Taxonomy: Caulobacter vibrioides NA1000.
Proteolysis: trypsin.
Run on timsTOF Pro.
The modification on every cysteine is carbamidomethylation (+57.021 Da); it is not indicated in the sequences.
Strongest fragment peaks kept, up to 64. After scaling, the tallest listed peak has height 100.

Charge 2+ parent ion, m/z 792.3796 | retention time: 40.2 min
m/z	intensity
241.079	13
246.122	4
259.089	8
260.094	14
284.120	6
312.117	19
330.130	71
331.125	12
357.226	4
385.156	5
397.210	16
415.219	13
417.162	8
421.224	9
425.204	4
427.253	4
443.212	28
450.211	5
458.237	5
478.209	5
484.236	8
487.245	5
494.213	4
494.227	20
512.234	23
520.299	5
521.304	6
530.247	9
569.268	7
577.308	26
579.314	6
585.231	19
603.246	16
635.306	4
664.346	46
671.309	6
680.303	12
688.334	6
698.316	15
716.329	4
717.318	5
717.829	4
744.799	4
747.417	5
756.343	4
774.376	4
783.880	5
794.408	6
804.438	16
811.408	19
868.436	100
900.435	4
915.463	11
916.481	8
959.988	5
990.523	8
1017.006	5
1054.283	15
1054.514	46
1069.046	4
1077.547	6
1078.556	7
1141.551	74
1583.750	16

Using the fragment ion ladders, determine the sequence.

The precursor has m/z 792.3796 and charge 2+, which gives a neutral mass of 1582.745 Da.

y series, read from the C-terminus, beginning at water plus a proton (19.018):
y(n) 421.224: +402.206 = residues left unassigned
y(n) 520.299: +99.075 = V
y(n) 577.308: +57.009 = G
y(n) 664.346: +87.038 = S
y(n) 811.408: +147.062 = F
y(n) 868.436: +57.028 = G
y(n) 1054.514: +186.078 = W
y(n) 1141.551: +87.037 = S
Last y ion to MH+: 442.20 = residues left unassigned

b series, read from the N-terminus, beginning at a proton (1.007):
b2 259.089: +258.082 = perhaps E + E
b3 330.130: +71.041 = A
b4 443.212: +113.082 = L/I
b5 530.247: +87.035 = S
b6 716.329: +186.082 = W

The steps fix [258.082]ALSWGFSGV[402.206], where a mass stands for residues that they leave open. Each L may be isoleucine.

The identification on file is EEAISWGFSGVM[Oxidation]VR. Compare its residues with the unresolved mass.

Gap 258.082 -> EE (258.085)
Gap 402.206 -> M[Oxidation]VR (402.205)
Calculated mass 1582.745 Da; observed 1582.745 Da.

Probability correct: 0.99
Labelled peaks:
b_2-H2O: 241.079
b_2: 259.089
b_3-H2O: 312.117
b_3: 330.130
y_3-CH4SO: 357.226
y_7-H2O^2: 397.210
a_4: 415.219
y_3: 421.224
b_4-H2O: 425.204
b_4: 443.212
internal AISW: 458.237
internal SWGF: 478.209
b_5-H2O: 512.234
y_4: 520.299
b_5: 530.247
y_5: 577.308
y_6: 664.346
a_6: 688.334
b_6-H2O: 698.316
b_6: 716.329
y_7-CH4SO: 747.417
precursor-NH3^2: 783.880
y_8-CH4SO: 804.438
y_7: 811.408
y_8: 868.436
y_9-CH4SO: 990.523
y_9: 1054.514
y_10-CH4SO: 1077.547
y_10-CH4SO+i: 1078.556
y_10: 1141.551
precursor: 1583.750